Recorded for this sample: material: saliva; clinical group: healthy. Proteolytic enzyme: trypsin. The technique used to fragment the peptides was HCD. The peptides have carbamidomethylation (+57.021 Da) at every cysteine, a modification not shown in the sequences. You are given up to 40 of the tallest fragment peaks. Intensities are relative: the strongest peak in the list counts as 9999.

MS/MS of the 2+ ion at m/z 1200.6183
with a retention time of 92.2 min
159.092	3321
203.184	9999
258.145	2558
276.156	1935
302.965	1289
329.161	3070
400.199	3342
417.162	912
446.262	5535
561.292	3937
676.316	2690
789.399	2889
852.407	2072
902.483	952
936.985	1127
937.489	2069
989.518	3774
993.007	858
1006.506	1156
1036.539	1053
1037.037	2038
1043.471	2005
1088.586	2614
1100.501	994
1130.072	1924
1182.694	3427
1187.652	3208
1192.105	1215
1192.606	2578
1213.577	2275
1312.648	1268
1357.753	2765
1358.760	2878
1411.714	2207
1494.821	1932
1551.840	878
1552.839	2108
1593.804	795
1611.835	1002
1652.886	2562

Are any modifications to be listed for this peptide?
Negative.

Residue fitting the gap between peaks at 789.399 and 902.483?
Observed 113.084, residue mass 113.084, matched to leucine or isoleucine (L/I).

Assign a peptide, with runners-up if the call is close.
AAWAQGYTGHGIVVSILDDGIEK - confident

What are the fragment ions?
276.156 y2; 446.262 y4; 561.292 y5; 676.316 y6; 789.399 y7; 902.483 y8; 989.518 y9; 1088.586 y10; 1187.652 y11; 1357.753 y13; 1494.821 y14; 1551.840 y15; 1652.886 y16; 936.985 y18^2; 1036.539 y20^2; 329.161 b3; 400.199 b4; 1043.471 b10; 1100.501 b11; 1213.577 b12; 1312.648 b13; 1411.714 b14; 1611.835 b16; 1006.506 b20^2; 258.145 y2-H2O; 1192.105 parent-NH3^2; 159.092 Imm-W; 937.489 y18^2+i; 1037.037 y20^2+i; 1192.606 parent-NH3^2+i; 1358.760 y13+i

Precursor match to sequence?
A theoretical m/z of 1200.6133 puts the error at +4.1 ppm.

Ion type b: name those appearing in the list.
b3, b4, b10, b11, b12, b13, b14, b16 and b20.

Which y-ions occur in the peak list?
y2, y4, y5, y6, y7, y8, y9, y10, y11, y13, y14, y15, y16, y18 and y20.